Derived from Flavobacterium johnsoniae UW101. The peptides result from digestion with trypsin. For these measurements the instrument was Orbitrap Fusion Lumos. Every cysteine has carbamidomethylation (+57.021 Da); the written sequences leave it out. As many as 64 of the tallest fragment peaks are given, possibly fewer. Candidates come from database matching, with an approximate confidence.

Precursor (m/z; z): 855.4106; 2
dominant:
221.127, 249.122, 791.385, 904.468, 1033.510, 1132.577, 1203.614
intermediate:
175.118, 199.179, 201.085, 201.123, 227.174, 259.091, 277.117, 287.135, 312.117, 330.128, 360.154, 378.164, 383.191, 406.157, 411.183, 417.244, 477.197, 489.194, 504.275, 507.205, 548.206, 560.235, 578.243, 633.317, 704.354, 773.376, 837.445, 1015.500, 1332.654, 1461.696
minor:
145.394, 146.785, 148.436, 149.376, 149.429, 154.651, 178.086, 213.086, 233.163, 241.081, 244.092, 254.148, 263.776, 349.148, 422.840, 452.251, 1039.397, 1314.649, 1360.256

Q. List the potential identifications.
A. TFEEAVELSAESLER
Probability correct: 99%
Other candidates: none close

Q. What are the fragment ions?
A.
y1: 175.118
internal EA: 201.085
internal LS: 201.123
a2: 221.127
internal EE-H2O: 241.081
b2: 249.122
internal EE: 259.091
internal FE: 277.117
y2-NH3: 287.135
internal EEA-H2O: 312.117
internal EEA: 330.128
b3-H2O: 360.154
b3: 378.164
internal FEE: 406.157
y3: 417.244
internal FEEA: 477.197
b4-H2O: 489.194
y4: 504.275
b4: 507.205
b5-H2O: 560.235
b5: 578.243
y5: 633.317
y6: 704.354
y7-H2O: 773.376
y7: 791.385
y8: 904.468
y9-H2O: 1015.500
y9: 1033.510
y10: 1132.577
y11: 1203.614
y12-H2O: 1314.649
y12: 1332.654
y13: 1461.696